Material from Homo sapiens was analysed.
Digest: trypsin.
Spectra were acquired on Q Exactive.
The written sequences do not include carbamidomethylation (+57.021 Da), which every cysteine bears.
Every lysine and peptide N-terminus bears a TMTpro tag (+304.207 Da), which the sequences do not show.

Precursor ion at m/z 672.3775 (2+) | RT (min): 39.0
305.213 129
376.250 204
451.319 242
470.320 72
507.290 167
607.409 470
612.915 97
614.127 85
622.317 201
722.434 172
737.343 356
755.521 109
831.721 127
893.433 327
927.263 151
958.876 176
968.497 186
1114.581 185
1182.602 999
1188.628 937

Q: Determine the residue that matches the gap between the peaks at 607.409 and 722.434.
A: Subtraction gives 115.025, which matches the residue mass of aspartate (D) (115.027).

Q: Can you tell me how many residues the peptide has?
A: It has 7 residues.

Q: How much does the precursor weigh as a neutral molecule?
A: 1342.740 Da = 2 × (m/z − 1.00728).

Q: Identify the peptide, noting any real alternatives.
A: AMDDGVK 99%

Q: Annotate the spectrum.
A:
451.32 → y(1)
607.41 → y(3)
722.43 → y(4)
968.50 → y(6)
376.25 → b(1)
507.29 → b(2)
622.32 → b(3)
737.34 → b(4)
893.43 → b(6)
305.21 → tag ion

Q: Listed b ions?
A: b1, b2, b3, b4 and b6.

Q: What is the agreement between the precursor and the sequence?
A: Error -0.5 ppm vs. calculated m/z 672.3779.

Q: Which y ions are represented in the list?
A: y1, y3, y4 and y6.